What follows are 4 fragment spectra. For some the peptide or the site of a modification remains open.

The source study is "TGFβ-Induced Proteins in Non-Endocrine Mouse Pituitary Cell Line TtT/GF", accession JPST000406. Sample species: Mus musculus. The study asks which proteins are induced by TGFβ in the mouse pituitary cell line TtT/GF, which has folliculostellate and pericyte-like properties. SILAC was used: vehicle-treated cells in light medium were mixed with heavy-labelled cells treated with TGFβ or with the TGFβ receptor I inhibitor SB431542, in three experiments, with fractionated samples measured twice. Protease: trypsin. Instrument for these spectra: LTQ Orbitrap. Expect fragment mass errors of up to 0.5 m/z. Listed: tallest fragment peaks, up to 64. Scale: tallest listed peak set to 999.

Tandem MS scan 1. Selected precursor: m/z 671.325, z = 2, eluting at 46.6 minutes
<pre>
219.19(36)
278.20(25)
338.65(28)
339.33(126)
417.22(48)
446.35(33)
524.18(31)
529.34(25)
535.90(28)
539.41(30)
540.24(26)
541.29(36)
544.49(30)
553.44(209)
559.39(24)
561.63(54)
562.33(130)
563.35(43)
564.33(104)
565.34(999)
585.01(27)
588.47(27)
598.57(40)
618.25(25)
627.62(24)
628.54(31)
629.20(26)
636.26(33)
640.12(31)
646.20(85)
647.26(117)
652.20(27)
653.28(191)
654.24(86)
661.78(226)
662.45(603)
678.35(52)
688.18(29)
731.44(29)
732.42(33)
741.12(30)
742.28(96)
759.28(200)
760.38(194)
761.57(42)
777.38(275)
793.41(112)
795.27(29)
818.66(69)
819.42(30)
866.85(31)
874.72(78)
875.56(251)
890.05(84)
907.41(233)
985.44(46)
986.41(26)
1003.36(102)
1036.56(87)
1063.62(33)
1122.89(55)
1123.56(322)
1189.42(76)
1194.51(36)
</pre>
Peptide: FASENDLPEWK[Label:13C(6)] (confidence 99%)
Mods: a heavy SILAC label on K11
Annotation:
<pre>
219.19(36) [b2]
278.20(25) [a3]
338.65(28) [none]
339.33(126) [y2]
417.22(48) [b4-H2O]
446.35(33) [none]
524.18(31) [none]
529.34(25) [none]
535.90(28) [none]
539.41(30) [none]
540.24(26) [none]
541.29(36) [none]
544.49(30) [none]
553.44(209) [y9-H2O++]
559.39(24) [none]
561.63(54) [none]
562.33(130) [y9++]
563.35(43) [none]
564.33(104) [none]
565.34(999) [y4]
585.01(27) [none]
588.47(27) [none]
598.57(40) [none]
618.25(25) [none]
627.62(24) [none]
628.54(31) [none]
629.20(26) [none]
636.26(33) [a6]
640.12(31) [none]
646.20(85) [b6-H2O]
647.26(117) [b6-NH3]
652.20(27) [none]
653.28(191) [none]
654.24(86) [none]
661.78(226) [none]
662.45(603) [precursor-H2O++]
678.35(52) [y5]
688.18(29) [none]
731.44(29) [none]
732.42(33) [none]
741.12(30) [none]
742.28(96) [none]
759.28(200) [b7-H2O]
760.38(194) [none]
761.57(42) [none]
777.38(275) [b7]
793.41(112) [y6]
795.27(29) [none]
818.66(69) [none]
819.42(30) [none]
866.85(31) [none]
874.72(78) [none]
875.56(251) [none]
890.05(84) [none]
907.41(233) [y7]
985.44(46) [b9-H2O]
986.41(26) [none]
1003.36(102) [b9]
1036.56(87) [y8]
1063.62(33) [none]
1122.89(55) [none]
1123.56(322) [y9]
1189.42(76) [b10]
1194.51(36) [y10]
</pre>

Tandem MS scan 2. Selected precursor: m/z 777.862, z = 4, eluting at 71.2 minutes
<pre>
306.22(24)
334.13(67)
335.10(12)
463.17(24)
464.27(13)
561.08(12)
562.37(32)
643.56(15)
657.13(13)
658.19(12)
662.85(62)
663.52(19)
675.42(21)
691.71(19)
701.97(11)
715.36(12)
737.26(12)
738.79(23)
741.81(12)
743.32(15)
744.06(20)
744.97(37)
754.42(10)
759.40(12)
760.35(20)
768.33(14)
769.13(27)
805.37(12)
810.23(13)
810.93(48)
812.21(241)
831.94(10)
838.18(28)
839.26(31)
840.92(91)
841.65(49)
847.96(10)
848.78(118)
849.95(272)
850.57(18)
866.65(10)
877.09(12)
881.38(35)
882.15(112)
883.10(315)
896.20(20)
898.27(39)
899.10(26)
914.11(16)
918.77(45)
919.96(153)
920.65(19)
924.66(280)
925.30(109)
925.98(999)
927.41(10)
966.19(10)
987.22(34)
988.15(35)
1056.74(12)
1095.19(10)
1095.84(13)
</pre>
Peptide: FWEVISDEHGIDPTGSYHGDSDLQLER[Label:13C(6)] (confidence 90%)
Mods: a heavy SILAC label on R27
Annotation:
<pre>
306.22(24) [a2]
334.13(67) [b2]
335.10(12) [none]
463.17(24) [b3]
464.27(13) [none]
561.08(12) [none]
562.37(32) [b4]
643.56(15) [none]
657.13(13) [none]
658.19(12) [none]
662.85(62) [none]
663.52(19) [none]
675.42(21) [b5]
691.71(19) [none]
701.97(11) [none]
715.36(12) [none]
737.26(12) [none]
738.79(23) [none]
741.81(12) [none]
743.32(15) [none]
744.06(20) [none]
744.97(37) [y20+++]
754.42(10) [none]
759.40(12) [none]
760.35(20) [none]
768.33(14) [none]
769.13(27) [none]
805.37(12) [none]
810.23(13) [none]
810.93(48) [none]
812.21(241) [y22+++]
831.94(10) [none]
838.18(28) [none]
839.26(31) [none]
840.92(91) [y15++]
841.65(49) [none]
847.96(10) [none]
848.78(118) [none]
849.95(272) [y23+++]
850.57(18) [none]
866.65(10) [none]
877.09(12) [none]
881.38(35) [none]
882.15(112) [none]
883.10(315) [y24+++]
896.20(20) [none]
898.27(39) [y16++]
899.10(26) [none]
914.11(16) [none]
918.77(45) [none]
919.96(153) [y25-H2O+++]
920.65(19) [none]
924.66(280) [none]
925.30(109) [none]
925.98(999) [y25+++]
927.41(10) [none]
966.19(10) [none]
987.22(34) [none]
988.15(35) [none]
1056.74(12) [none]
1095.19(10) [none]
1095.84(13) [none]
</pre>

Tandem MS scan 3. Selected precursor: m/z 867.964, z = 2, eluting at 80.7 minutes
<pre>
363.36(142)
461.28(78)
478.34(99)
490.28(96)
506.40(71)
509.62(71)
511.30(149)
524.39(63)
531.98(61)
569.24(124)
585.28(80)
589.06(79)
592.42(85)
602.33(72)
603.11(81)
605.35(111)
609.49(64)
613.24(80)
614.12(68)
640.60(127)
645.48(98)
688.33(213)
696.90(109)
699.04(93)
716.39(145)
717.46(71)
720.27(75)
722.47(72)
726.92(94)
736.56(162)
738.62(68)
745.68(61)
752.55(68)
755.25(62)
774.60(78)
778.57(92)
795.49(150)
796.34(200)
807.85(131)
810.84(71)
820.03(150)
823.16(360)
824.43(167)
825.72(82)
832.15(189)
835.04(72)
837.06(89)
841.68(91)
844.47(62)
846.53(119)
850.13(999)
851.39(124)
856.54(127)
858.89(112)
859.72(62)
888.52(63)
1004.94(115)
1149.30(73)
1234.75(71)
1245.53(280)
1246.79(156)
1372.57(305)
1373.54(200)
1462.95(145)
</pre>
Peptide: unassigned

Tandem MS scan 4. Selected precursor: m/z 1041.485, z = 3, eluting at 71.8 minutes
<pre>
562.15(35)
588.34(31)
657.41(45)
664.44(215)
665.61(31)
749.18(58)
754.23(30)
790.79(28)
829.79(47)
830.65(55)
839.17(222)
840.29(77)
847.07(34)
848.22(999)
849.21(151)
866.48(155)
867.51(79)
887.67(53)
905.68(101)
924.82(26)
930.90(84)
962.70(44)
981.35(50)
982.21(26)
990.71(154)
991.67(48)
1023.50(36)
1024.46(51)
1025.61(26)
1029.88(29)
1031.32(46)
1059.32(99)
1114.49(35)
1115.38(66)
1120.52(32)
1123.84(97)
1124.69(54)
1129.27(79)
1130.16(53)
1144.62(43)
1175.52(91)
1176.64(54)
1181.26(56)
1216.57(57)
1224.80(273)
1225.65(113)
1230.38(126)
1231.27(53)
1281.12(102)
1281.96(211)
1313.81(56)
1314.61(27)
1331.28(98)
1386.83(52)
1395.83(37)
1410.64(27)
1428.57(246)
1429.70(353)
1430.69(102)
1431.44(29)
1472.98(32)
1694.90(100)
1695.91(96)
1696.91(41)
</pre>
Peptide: FWEVISDEHGIDPTGTYHGDSDLQLER[Label:13C(6)] (confidence 99%)
Mods: a heavy SILAC label on R27
Annotation:
<pre>
562.15(35) [b4]
588.34(31) [y10++]
657.41(45) [none]
664.44(215) [y5]
665.61(31) [y5 isotope]
749.18(58) [none]
754.23(30) [none]
790.79(28) [none]
829.79(47) [none]
830.65(55) [none]
839.17(222) [y15-H2O++]
840.29(77) [none]
847.07(34) [none]
848.22(999) [y15++]
849.21(151) [none]
866.48(155) [y7]
867.51(79) [y7 isotope]
887.67(53) [none]
905.68(101) [y16++]
924.82(26) [none]
930.90(84) [none]
962.70(44) [none]
981.35(50) [none]
982.21(26) [none]
990.71(154) [y18++]
991.67(48) [none]
1023.50(36) [none]
1024.46(51) [none]
1025.61(26) [none]
1029.88(29) [none]
1031.32(46) [none]
1059.32(99) [y19++]
1114.49(35) [none]
1115.38(66) [none]
1120.52(32) [none]
1123.84(97) [y20++]
1124.69(54) [none]
1129.27(79) [b20++]
1130.16(53) [none]
1144.62(43) [none]
1175.52(91) [y10]
1176.64(54) [y10 isotope]
1181.26(56) [y21++]
1216.57(57) [none]
1224.80(273) [y22++]
1225.65(113) [none]
1230.38(126) [b22++]
1231.27(53) [none]
1281.12(102) [y23++]
1281.96(211) [none]
1313.81(56) [b11]
1314.61(27) [none]
1331.28(98) [none]
1386.83(52) [none]
1395.83(37) [none]
1410.64(27) [b12-H2O]
1428.57(246) [b12]
1429.70(353) [none]
1430.69(102) [none]
1431.44(29) [none]
1472.98(32) [none]
1694.90(100) [y15]
1695.91(96) [y15 isotope]
1696.91(41) [none]
</pre>